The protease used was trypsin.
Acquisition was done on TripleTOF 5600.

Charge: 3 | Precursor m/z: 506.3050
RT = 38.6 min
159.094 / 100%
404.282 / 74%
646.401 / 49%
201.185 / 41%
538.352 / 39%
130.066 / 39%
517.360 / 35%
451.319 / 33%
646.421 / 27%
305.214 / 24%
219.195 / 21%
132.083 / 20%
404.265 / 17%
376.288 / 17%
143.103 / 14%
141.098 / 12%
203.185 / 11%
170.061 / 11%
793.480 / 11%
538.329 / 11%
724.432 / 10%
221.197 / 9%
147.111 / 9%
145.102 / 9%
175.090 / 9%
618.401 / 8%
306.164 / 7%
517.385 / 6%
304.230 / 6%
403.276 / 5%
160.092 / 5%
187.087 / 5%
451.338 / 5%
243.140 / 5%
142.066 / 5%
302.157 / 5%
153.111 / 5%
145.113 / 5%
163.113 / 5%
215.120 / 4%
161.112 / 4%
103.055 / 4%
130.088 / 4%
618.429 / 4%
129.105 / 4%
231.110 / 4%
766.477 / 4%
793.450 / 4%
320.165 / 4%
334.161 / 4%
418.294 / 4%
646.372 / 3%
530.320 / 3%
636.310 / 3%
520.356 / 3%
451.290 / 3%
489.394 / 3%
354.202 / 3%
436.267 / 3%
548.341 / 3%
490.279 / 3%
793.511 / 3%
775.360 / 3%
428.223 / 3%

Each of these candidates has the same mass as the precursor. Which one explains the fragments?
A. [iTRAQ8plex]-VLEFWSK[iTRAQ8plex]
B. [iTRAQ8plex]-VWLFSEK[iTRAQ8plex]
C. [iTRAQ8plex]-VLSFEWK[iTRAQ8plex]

A.

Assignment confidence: secure, 99%
Explained peaks: immonium W = 159.094 | b1 = 404.282 | b3 = 646.401 | y2 = 538.352 | b2 = 517.360 | y1 = 451.319 | tag ion = 305.214 | a1 = 376.288 | b4 = 793.480 | y3 = 724.432 | y3-NH3++ = 354.202